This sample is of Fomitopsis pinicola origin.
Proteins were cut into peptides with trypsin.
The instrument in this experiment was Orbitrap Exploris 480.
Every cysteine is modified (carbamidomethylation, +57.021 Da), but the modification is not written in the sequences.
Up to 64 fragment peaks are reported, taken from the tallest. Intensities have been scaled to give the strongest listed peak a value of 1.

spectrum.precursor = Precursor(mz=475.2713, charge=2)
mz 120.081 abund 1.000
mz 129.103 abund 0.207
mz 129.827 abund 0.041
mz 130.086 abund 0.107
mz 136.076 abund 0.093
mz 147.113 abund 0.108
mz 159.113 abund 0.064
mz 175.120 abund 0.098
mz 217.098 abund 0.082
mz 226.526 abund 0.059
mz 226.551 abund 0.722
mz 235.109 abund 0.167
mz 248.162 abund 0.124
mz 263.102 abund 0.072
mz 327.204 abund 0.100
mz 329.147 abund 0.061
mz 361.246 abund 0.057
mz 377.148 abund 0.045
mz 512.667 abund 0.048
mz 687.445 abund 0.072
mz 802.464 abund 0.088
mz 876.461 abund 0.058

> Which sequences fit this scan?
FDNVLLTK, confident, 99%

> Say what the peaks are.
m/z 120.081: immonium F
m/z 129.103: y1-H2O
m/z 130.086: y1-NH3
m/z 147.113: y1
m/z 235.109: a2
m/z 248.162: y2
m/z 263.102: b2
m/z 327.204: NVL internal
m/z 329.147: DNV internal
m/z 361.246: y3
m/z 377.148: b3
m/z 687.445: y6
m/z 802.464: y7

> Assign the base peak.
The m/z 120.081 peak is immonium F, meaning the immonium ion of phenylalanine.

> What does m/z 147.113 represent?
mz=147.113; ion=y1; description=the last residue (K), charge 1+

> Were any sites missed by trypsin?
Missed cleavages: none.

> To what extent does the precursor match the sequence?
Computed m/z 475.2713, giving 0.0 ppm error.